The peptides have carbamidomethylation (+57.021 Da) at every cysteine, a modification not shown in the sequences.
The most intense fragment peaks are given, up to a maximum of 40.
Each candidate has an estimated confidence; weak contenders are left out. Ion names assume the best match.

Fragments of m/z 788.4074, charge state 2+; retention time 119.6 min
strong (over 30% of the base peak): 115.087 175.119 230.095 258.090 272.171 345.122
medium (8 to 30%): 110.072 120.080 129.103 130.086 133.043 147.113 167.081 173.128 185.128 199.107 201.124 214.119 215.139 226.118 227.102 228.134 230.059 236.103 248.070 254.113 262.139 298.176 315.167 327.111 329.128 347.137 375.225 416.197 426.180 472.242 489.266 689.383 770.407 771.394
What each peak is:
147.113: y1 +K
262.139: y2 +D
375.225: y3 +L
489.266: y4 +N
689.383: y6 +TV
258.090: b2 +PC
345.122: b3 +S
129.103: y1-H2O
130.086: y1-NH3
472.242: y4-NH3
327.111: b3-H2O
426.180: b4-H2O
230.095: a2
228.134: int VAG
315.167: int TVN
329.128: int CSV-H2O
347.137: int CSV
133.043: imm(C(cam))
Peptide: PCSVAGTTLTVNLDK
Chance of being right: 0.99
Close rivals: none close
Modified residues: only the fixed ones
Calculated monoisotopic mass: 1574.7974 Da
Precursor mass error: +1.8 ppm
Intensity explained: 45%
Cleavages seen: 7 of 14
Measured neutral mass: 1574.800 Da
Cleavage: one end was not made by the enzyme

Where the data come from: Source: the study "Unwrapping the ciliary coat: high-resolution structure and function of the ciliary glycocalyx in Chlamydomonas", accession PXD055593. The sample is from Chlamydomonas reinhardtii. Experimental condition: strain: M32; genotype: wild type; material: isolated cilia. Enzymatic digestion was performed using trypsin. How were the spectra acquired? On Q Exactive HF, using HCD.